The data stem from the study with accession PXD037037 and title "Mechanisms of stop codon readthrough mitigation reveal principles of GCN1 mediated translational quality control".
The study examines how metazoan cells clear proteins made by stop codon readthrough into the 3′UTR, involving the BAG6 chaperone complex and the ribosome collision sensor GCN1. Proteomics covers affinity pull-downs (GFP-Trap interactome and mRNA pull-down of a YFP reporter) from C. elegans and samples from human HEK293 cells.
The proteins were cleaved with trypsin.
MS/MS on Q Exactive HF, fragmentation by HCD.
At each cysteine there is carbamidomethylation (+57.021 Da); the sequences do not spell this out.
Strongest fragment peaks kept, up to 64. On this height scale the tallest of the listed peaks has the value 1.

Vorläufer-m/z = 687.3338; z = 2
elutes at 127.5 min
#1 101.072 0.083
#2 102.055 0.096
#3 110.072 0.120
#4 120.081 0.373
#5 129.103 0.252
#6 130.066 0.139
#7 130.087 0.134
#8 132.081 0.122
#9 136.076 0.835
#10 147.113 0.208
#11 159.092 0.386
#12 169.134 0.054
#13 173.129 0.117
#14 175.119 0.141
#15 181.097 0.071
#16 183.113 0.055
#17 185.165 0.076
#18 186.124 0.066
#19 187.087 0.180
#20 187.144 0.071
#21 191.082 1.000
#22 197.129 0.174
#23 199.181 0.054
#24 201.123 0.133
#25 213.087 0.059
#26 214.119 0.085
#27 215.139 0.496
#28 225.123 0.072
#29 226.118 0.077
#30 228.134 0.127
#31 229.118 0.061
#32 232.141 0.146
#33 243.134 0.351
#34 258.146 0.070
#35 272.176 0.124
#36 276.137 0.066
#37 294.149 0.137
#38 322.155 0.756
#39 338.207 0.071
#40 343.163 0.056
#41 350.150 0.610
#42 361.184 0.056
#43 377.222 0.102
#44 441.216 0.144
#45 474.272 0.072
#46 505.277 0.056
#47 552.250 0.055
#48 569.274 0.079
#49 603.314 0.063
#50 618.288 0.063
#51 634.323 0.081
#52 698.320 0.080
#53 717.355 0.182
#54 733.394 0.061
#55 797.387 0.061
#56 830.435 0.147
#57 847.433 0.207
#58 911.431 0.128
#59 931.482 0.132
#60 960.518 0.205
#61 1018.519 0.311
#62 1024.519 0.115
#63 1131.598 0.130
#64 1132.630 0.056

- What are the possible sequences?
  YWINVEQFM(ox)K 99%

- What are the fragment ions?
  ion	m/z
y(1)+	147.113
y(2)+	294.149
y(3)+	441.216
y(4)+	569.274
y(5)+	698.320
y(6)+	797.387
y(7)+	911.431
y(8)+	1024.519
b(2)+	350.150
y(1)-H2O+	129.103
y(1)-NH3+	130.087
y(2)-H2O+	276.137
y(3)-CH4SO+	377.222
y(4)-CH4SO+	505.277
y(4)-NH3+	552.250
y(5)-CH4SO+	634.323
y(6)-CH4SO+	733.394
y(7)-CH4SO+	847.433
y(8)-CH4SO+	960.518
a(2)+	322.155
internal-NVE	343.163
imm Q	101.072
imm E	102.055
imm F	120.081
imm Y	136.076
imm W	159.092

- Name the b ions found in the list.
  b2.

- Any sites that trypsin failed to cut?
  Missed sites: 0.

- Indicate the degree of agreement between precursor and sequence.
  Theory gives m/z 687.3316; the error is then +3.3 ppm.